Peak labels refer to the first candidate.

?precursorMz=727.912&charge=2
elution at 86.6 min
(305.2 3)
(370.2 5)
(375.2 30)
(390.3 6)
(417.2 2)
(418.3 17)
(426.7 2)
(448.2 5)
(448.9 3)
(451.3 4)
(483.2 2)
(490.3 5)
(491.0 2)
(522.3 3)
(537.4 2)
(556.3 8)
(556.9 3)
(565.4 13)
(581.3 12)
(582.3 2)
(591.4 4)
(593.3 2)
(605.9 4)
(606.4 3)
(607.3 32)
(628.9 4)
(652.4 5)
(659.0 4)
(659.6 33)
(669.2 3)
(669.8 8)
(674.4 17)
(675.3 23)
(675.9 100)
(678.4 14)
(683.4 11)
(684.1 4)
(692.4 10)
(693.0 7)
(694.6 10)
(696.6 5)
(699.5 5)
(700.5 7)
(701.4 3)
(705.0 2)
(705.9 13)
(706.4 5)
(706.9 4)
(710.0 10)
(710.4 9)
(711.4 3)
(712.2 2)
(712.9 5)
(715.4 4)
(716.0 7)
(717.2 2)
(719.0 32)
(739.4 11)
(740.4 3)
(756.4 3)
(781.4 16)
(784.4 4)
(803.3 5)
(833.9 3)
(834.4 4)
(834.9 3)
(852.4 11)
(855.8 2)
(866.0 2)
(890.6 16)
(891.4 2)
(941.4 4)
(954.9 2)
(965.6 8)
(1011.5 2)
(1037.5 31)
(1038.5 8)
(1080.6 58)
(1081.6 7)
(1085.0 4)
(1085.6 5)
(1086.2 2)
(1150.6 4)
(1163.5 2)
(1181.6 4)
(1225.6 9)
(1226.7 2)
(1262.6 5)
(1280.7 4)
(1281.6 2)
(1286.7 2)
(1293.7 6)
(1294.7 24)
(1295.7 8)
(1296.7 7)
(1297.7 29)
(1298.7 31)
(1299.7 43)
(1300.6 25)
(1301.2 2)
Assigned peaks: 375.2 [y3] | 490.3 [y4] | 674.4 [y6] | 803.3 [y7] | 890.6 [y8] | 1037.5 [y9] | 418.3 [b1] | 565.4 [b2] | 652.4 [b3] | 781.4 [b4] | 852.4 [b5] | 965.6 [b6] | 1080.6 [b7] | 1181.6 [b8] | 1280.7 [b9] | 834.4 [b5-18] | 1262.6 [b9-18] | 390.3 [a1] | 537.4 [a2] | 719.0 [parent-18^2+] | 891.4 [y8 isotope] | 1038.5 [y9 isotope] | 1081.6 [b7 isotope] | 1281.6 [b9 isotope]
Likeliest peptide: [+304.2071]-LFSEALDTVR
Posterior probability: 99%
Modified residues: a TMTpro tag on the N-terminus
Calculated mass: 1453.8101 Da
Cleavages seen: 9 of 9
Observed mass: 1453.809 Da
Stretches of unproven order: none

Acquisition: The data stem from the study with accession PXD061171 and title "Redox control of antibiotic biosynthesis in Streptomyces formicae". Source species: Streptomyces formicae. Protein cleavage by trypsin. The mass spectrometer used was Orbitrap Eclipse, with CID as the fragmentation method. Low-resolution MS/MS; allow 0.5 m/z on fragment masses.